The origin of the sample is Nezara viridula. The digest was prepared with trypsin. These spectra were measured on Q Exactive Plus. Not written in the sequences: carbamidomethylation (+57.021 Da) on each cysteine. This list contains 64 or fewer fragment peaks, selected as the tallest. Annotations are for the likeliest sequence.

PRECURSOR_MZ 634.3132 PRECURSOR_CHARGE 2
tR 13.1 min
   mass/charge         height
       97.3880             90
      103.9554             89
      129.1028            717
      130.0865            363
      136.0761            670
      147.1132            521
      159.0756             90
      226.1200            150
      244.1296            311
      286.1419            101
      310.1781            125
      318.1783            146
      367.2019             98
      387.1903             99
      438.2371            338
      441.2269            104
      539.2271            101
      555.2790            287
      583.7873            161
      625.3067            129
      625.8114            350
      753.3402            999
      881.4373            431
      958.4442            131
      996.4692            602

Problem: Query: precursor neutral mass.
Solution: From (m/z − 1.00728) × 2 we get 1266.612 Da.

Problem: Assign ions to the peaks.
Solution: [(147.1132, "y1 +K"), (310.1781, "y2 +Y"), (367.2019, "y3 +G"), (438.2371, "y4 +A"), (753.3402, "y7 +GEE"), (881.4373, "y8 +K"), (441.2269, "y8 2+"), (996.4692, "y9 +D"), (555.2790, "y10 2+ +I"), (583.7873, "y11 2+ +G"), (159.0756, "b2 +TG"), (387.1903, "b4 +ID"), (958.4442, "b10"), (129.1028, "y1-H2O"), (130.0865, "y1-NH3"), (625.3067, "prec-H2O 2+"), (244.1296, "internal DK"), (286.1419, "internal GID"), (136.0761, "imm. Y")]

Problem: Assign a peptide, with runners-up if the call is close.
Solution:
#1 TGIDKGEEAGYK - 99%

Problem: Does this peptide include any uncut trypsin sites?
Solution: 1 in total, after K5.

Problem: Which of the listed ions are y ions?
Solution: y1, y2, y3, y4, y7, y8, y9, y10 and y11.

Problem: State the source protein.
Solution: Trifunctional enzyme subunit alpha, mitochondrial (NEZAVI_LOCUS6048, A0A9P0H5L4), residues 309 to 320.